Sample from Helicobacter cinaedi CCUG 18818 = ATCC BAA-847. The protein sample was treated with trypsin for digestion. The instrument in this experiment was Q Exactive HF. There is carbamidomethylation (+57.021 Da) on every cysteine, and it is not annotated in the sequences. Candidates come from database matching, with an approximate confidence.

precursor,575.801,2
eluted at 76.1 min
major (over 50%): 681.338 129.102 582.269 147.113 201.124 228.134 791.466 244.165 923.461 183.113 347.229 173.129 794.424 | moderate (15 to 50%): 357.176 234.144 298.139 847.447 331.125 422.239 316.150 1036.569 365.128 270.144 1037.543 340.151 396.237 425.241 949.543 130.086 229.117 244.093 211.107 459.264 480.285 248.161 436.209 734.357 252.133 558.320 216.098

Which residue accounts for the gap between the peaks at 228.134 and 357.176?
The distance between the peaks is 129.042, which fits the residue mass of glutamate (E), 129.043.

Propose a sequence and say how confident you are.
LNELVCGFAK
How sure: very high

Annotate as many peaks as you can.
y1-H2O+ 129.102 | y1-NH3+ 130.086 | y1+ 147.113 | y2-NH3+ 201.124 | b2-NH3+ 211.107 | b2+ 228.134 | b3-NH3+ 340.151 | b3+ 357.176 | internal CGF 365.128 | y4+ 422.239 | y5+ 582.269 | y6+ 681.338 | y7+ 794.424 | y8+ 923.461

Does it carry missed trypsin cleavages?
None.

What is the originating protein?
DNA repair protein RecN (recN, A0AAI8QI16), residues 106 to 115; number of other genes with the same peptide: 1.

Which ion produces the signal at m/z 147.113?
It is y1+ at m/z 147.113: the last residue (K), charge 1+.